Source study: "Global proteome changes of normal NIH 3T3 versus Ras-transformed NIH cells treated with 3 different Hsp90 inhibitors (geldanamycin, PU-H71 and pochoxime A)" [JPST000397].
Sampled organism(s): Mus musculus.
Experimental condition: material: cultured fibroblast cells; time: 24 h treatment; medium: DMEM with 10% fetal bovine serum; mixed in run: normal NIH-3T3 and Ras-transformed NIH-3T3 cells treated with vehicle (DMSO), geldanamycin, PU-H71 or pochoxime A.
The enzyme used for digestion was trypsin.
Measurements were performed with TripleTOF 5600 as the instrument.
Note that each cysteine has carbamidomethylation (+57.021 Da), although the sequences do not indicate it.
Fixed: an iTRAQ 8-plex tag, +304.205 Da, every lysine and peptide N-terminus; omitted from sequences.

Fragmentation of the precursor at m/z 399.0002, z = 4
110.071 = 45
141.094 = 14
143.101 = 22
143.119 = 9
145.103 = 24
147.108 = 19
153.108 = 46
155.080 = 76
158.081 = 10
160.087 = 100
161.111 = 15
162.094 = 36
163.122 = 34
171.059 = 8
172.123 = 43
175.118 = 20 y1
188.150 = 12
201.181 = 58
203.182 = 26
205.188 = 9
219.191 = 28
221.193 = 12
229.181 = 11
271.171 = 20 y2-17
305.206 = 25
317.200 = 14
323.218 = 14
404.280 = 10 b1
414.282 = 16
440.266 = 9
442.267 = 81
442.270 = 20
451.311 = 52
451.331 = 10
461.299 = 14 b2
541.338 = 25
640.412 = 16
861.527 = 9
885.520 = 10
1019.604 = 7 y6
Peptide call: VGISPDKLR (high)
Theoretical neutral mass: 1591.9871 Da; Error: -9.7 ppm; Intensity explained: 7%; Bond coverage: 4 of 8; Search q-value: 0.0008; Order taken from the database: S4-L8